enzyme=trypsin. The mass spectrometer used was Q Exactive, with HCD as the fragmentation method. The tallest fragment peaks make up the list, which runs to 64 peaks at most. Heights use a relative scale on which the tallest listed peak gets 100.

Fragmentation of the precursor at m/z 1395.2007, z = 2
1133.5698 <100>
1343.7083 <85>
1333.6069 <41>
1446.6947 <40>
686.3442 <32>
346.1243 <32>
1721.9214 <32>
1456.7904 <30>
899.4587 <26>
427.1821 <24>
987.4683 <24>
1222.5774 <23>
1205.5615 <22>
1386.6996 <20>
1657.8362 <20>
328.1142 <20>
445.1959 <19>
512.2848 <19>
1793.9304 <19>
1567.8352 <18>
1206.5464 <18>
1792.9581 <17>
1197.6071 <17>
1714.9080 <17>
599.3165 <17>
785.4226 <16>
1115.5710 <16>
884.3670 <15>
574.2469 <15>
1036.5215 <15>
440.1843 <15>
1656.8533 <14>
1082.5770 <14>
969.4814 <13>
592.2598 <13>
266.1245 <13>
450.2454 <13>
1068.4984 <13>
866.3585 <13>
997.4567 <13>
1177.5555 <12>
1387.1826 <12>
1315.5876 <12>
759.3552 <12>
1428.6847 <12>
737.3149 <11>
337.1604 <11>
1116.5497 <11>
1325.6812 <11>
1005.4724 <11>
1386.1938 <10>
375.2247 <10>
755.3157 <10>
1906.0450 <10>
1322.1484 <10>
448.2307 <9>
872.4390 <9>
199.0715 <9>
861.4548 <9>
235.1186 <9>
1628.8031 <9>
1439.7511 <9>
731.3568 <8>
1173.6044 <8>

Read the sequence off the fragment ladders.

The neutral mass is 2788.387 Da for the 2+ precursor at m/z 1395.2007.

From a start of water plus a proton (19.018), the y ions read from the C-terminal end:
y 375.2247: +356.2069 = an open gap
y 512.2848: +137.0601 = H
y 599.3165: +87.0317 = S
y 686.3442: +87.0277 = S
y 785.4226: +99.0784 = V
y 899.4587: +114.0361 = N
y 1036.5215: +137.0628 = H
y 1133.5698: +97.0483 = P
y 1343.7083: +210.1385 = maybe L/I + P; order not shown
y 1456.7904: +113.0821 = L/I
y 1721.9214: +265.1310 = maybe H + Q; order not shown
y 1792.9581: +71.0367 = A
y 1906.0450: +113.0869 = L/I
End of the y ladder to MH+: 883.35 = an open gap

Starting from a proton (1.007), the b series reads from the N-terminus:
b 346.1243: +345.1170 = an open gap
b 445.1959: +99.0716 = V
b 592.2598: +147.0639 = F
b 755.3157: +163.0559 = Y
b 884.3670: +129.0513 = E
b 997.4567: +113.0897 = L/I
b 1068.4984: +71.0417 = A
b 1205.5615: +137.0631 = H
b 1333.6069: +128.0454 = Q
b 1446.6947: +113.0878 = L/I

Combined: <345.1170>VFYELAHQL<210.1385>PHNVSSH<356.2069>. These steps give only the mass of each gap. Any L could be I.

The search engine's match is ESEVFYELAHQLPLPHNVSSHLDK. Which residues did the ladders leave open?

345.1170 Da is ESE, whose residues add up to 345.117.
210.1385 Da is PL, whose residues add up to 210.137.
356.2069 Da is LDK, whose residues add up to 356.206.
Peptide mass: 2788.382 Da (calculated).

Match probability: 0.99
Fragment ions:
199.0715,b2-H2O
235.1186,int. PH
266.1245,int. HQ
328.1142,b3-H2O
337.1604,int. AHQ
346.1243,b3
375.2247,y3
427.1821,b4-H2O
440.1843,int. FYE
445.1959,b4
448.2307,int. PHNV
450.2454,int. LAHQ
512.2848,y4
574.2469,b5-H2O
592.2598,b5
599.3165,y5
686.3442,y6
737.3149,b6-H2O
755.3157,b6
785.4226,y7
861.4548,y15 2+
866.3585,b7-H2O
884.3670,b7
899.4587,y8
997.4567,b8
1036.5215,y9
1068.4984,b9
1115.5710,y10-H2O
1116.5497,y10-NH3
1133.5698,y10
1177.5555,a10
1205.5615,b10
1315.5876,b11-H2O
1322.1484,b23 2+
1325.6812,y12-H2O
1333.6069,b11
1343.7083,y12
1386.1938,prec-H2O 2+
1386.6996,prec-NH3 2+
1428.6847,b12-H2O
1439.7511,y13-NH3
1446.6947,b12
1456.7904,y13
1567.8352,y14-NH3
1656.8533,b14
1721.9214,y15
1792.9581,y16
1906.0450,y17